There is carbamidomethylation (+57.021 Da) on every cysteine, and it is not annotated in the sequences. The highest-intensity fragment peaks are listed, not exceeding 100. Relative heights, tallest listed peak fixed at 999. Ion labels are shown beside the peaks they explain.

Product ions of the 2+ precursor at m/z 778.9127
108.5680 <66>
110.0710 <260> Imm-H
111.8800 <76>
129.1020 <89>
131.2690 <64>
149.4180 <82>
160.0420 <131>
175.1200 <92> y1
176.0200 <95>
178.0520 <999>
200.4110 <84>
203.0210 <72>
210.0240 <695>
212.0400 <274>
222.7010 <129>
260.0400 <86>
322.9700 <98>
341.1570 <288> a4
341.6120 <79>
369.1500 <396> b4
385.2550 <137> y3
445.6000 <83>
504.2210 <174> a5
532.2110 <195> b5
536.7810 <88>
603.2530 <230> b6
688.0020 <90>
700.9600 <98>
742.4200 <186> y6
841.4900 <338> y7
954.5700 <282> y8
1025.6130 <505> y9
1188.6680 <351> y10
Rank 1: SSGHYALVTQQPLR 99%
Mods: none | Elemental formula: C68H109N21O21 | Theoretical neutral mass: 1555.8107 Da | Mass error: +0.1 ppm | Backbone bonds with an ion: 7 of 13 | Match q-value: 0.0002

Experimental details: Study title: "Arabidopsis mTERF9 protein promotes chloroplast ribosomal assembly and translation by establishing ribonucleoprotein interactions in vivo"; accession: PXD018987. The biological source of the sample is Arabidopsis thaliana. The protease used was trypsin. Data were collected on Q Exactive.